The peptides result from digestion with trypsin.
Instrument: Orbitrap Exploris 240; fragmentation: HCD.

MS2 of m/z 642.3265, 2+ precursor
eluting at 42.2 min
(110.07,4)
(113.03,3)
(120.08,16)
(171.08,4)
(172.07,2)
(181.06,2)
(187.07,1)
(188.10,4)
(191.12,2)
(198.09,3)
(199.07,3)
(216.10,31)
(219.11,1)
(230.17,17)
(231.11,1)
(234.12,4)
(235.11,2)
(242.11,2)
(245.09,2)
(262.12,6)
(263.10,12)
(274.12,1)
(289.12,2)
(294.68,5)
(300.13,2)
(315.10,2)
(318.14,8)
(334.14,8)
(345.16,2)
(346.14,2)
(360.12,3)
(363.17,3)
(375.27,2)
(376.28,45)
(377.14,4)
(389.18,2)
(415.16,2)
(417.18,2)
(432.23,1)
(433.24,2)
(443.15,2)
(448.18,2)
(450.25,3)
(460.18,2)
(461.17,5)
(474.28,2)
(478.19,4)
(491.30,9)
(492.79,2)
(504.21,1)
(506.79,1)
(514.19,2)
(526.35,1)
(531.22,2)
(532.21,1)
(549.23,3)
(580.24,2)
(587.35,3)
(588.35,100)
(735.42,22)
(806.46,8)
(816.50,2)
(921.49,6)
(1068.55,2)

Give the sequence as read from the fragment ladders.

The precursor appears at m/z 642.3265 with charge 2+; its neutral mass is 1282.638 Da.

From a start of water plus a proton (19.018), the y ions read from the C-terminal end:
y1 376.28: +357.26 = K(+229.16)
y2 491.30: +115.02 = D
y3 588.35: +97.05 = P
y4 735.42: +147.07 = F
y5 806.46: +71.04 = A
y6 921.49: +115.03 = D
y7 1068.55: +147.06 = F
Last y -> MH+ (whole peptide): 215.10 = a gap that fits N + T, or Q + S (order open)

b series | from N-terminus | start H+ (1.007):
b2 216.10: +215.09 = a gap that fits N + T, or Q + S (order open)
b3 363.17: +147.07 = F
b4 478.19: +115.02 = D
b5 549.23: +71.04 = A

What the steps support is {215.09}FDAFPDK(tmt); they leave the rest open.

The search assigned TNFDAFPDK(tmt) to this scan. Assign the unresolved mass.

The gap of 215.09 is TN, calculated 215.091.
Its calculated mass is 1282.640 Da, and the precursor gives 1282.638.

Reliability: 99%
Annotated peaks: y1 = 376.28 | y2 = 491.30 | y3 = 588.35 | y4 = 735.42 | y5 = 806.46 | y6 = 921.49 | y7 = 1068.55 | b2 = 216.10 | b3 = 363.17 | b4 = 478.19 | b5 = 549.23 | y2-NH3 = 474.28 | b2-H2O = 198.09 | b2-NH3 = 199.07 | b3-H2O = 345.16 | b3-NH3 = 346.14 | b4-H2O = 460.18 | b4-NH3 = 461.17 | b5-H2O = 531.22 | b5-NH3 = 532.21 | a2 = 188.10 | int. DA = 187.07 | int. AF-CO = 191.12 | int. AF = 219.11 | int. NF-CO = 234.12 | int. FD-CO = 235.11 | int. NF = 262.12 | int. FD = 263.10 | int. FDA = 334.14 | int. NFD = 377.14 | int. NFDA = 448.18 | F immonium = 120.08 | tag ion = 230.17